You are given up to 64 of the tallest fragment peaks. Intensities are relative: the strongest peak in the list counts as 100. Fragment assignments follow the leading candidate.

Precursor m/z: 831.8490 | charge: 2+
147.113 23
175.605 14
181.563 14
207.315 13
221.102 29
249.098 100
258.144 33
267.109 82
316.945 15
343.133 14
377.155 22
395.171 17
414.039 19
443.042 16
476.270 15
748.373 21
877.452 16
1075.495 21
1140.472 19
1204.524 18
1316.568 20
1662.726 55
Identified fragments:
147.113,y1 +K
476.270,y4 +SLE
748.373,y7 +GSQ
267.109,b2 +EH
395.171,b3 +Q
258.144,y2-H2O
1075.495,y10-CH4SO
249.098,b2-H2O
377.155,b3-H2O
Best candidate: EHQEM[+15.9949]DEGSQSLEK - 0.90
Molecular formula: C65H103N19O30S; Calculated monoisotopic mass: 1661.6839 Da; Precursor error: -0.3 ppm; Cleavages seen: 5 of 13; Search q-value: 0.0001; Organism: Homo sapiens; Observed mass: 1661.683 Da

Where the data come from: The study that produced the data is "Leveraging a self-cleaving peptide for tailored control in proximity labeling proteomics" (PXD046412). The sample was prepared from Homo sapiens. The study tests a T2A self-cleaving peptide and a non-cleavable mutant as matched controls for TurboID proximity labeling, so that the protein of interest is present in both experimental and control setups. It is applied to find interactors of the glucocorticoid receptor and the SARS-CoV-2 nucleocapsid and NSP7 proteins in doxycycline-inducible human cells. Conditions of this sample: material: cells; extract: streptavidin pull-down of biotinylated proteins. The proteins underwent trypsin digestion. The mass spectrometer was Q Exactive HF. Note that fragments of known charge are reported as if singly charged.